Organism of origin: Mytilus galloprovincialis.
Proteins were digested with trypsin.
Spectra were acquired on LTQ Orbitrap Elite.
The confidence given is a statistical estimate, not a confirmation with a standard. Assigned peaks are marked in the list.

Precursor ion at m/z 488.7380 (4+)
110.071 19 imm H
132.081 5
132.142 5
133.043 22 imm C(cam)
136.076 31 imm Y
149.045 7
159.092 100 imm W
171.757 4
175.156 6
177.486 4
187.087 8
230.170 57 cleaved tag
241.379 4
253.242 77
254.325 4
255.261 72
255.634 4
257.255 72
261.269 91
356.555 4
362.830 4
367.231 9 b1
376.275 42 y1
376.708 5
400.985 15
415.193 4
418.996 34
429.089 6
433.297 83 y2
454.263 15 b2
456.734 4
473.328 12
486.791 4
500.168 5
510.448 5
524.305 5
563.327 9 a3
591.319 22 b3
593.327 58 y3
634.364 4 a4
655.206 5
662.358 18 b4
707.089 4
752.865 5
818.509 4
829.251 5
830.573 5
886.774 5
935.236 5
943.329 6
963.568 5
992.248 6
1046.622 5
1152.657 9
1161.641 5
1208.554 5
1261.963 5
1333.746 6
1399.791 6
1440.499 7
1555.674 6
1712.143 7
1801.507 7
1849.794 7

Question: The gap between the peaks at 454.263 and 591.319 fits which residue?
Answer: That is a gap of 137.056, so it matches histidine (H) (residue mass 137.059).

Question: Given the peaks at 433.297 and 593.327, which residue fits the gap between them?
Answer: Delta = 160.030; match: cysteine (C) with carbamidomethylation (residue mass 160.031).

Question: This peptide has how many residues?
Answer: Number of residues: 12.

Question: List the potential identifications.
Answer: [TMT6plex]-HSHAC[Carbamidomethyl]TSYWC[Carbamidomethyl]GK[TMT6plex] (0.99)

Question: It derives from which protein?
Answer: Myticin-A (P82103), residues 21 to 32; the same sequence is also encoded elsewhere (other genes: 1).

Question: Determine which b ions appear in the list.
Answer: b1, b2, b3 and b4.

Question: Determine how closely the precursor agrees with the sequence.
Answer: Error -0.3 ppm vs. calculated m/z 488.7381.